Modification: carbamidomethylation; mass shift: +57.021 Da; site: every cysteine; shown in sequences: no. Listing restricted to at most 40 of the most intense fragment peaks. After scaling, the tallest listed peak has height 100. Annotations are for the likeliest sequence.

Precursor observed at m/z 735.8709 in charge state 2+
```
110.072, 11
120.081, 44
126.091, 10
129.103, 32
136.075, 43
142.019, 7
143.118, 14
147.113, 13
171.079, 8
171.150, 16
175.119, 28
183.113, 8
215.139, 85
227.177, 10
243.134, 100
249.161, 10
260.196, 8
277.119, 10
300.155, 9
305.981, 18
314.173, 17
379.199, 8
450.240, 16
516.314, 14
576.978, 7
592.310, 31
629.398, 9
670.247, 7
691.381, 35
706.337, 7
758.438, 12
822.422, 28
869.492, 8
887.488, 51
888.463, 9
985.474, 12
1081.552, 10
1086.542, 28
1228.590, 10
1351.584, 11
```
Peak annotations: 129.103: y1-18; 136.075: imm(Y); 147.113: y1; 215.139: a2; 243.134: b2; 314.173: b3; 379.199: y3; 450.240: y4; 592.310: y6; 691.381: y7; 822.422: y8; 985.474: y9; 1086.542: y10; 1228.590: y12
First choice: IEAATYMVAAAMTK (confident, 99%)
Theoretical neutral mass: 1469.7258 Da
Explained intensity: 56%
Bonds covered: 10 of 13
Organism: Clostridioides difficile
Measured neutral mass: 1469.727 Da
Residues the ladder does not order: I1-E2, M12-T13

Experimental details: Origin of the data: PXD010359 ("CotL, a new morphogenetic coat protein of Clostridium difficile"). Origin (species): Clostridioides difficile 630. Sample conditions: strain: 630; material: spores; extract: total spore proteins, urea 8 M. For digestion, trypsin was used. Note that the data were acquired on Q Exactive HF with HCD fragmentation.